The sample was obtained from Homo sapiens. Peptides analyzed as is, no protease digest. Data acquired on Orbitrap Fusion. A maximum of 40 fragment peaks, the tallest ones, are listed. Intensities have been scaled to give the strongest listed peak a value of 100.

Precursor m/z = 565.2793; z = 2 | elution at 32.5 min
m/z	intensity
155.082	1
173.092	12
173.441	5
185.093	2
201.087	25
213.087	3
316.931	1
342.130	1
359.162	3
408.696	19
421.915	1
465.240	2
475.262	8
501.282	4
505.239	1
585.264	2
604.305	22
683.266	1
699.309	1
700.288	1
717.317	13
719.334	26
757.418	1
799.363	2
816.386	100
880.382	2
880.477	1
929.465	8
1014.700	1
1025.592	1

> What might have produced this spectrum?
AEIPDESRNV
Probability correct: 0.99

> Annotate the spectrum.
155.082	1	unknown
173.092	12	a2
173.441	5	unknown
185.093	2	internal-PD-CO
201.087	25	b2
213.087	3	internal-PD
316.931	1	unknown
342.130	1	internal-PDE
359.162	3	unknown
408.696	19	y7 2+
421.915	1	unknown
465.240	2	y8 2+
475.262	8	y4
501.282	4	unknown
505.239	1	unknown
585.264	2	internal-PDESR
604.305	22	y5
683.266	1	unknown
699.309	1	internal-PDESRN
700.288	1	unknown
717.317	13	unknown
719.334	26	y6
757.418	1	unknown
799.363	2	y7-NH3
816.386	100	y7
880.382	2	unknown
880.477	1	unknown
929.465	8	y8
1014.700	1	unknown
1025.592	1	unknown

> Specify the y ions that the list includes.
y4, y5, y6, y7 and y8.